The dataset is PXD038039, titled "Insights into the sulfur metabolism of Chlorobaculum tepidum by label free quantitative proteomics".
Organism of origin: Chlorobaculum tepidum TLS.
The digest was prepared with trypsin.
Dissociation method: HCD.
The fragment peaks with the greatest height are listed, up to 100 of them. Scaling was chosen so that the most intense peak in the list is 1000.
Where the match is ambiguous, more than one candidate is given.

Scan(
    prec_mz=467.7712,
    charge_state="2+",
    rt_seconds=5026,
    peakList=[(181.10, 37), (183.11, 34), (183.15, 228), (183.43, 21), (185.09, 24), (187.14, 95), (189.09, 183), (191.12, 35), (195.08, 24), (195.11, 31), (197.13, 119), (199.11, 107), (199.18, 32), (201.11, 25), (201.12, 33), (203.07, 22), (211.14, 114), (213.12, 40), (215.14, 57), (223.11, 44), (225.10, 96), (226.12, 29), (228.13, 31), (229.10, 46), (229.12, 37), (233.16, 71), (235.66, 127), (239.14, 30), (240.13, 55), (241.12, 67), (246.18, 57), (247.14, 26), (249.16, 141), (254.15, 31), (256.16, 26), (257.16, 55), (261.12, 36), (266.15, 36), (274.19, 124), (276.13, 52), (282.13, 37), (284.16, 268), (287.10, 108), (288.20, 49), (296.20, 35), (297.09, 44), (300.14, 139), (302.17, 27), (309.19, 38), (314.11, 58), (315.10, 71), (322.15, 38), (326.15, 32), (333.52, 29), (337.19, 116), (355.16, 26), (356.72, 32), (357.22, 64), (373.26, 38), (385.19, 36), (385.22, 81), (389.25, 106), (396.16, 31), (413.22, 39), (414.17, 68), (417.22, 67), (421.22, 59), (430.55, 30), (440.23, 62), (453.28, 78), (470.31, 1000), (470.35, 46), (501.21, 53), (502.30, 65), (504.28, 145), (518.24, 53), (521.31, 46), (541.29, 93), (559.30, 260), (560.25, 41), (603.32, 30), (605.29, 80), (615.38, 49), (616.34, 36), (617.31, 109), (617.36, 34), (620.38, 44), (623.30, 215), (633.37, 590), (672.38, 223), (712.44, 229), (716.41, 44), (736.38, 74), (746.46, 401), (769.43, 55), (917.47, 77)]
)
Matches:
1) STLYPVVR (0.99)
Modifications: none
Chemical formula: C43H71N11O12
Mass error: -0.6 ppm
Cleavages seen: 5 of 7
From protein: Cytochrome b6-f complex iron-sulfur subunit (petC, Q9F722)
Position in protein: 63-70
Organism: Chlorobaculum tepidum
Observed mass: 933.528 Da
Residues the ladder does not order: S1-T2, V7-R8
Peak labels: {"189.09": "b2+", "235.66": "y4++", "257.16": "y2-NH3+", "274.19": "y2+", "284.16": "b3-H2O+", "296.20": "PVV internal", "302.17": "b3+", "373.26": "y3+", "453.28": "y4-NH3+", "470.31": "y4+", "616.34": "y5-NH3+", "633.37": "y5+", "746.46": "y6+"}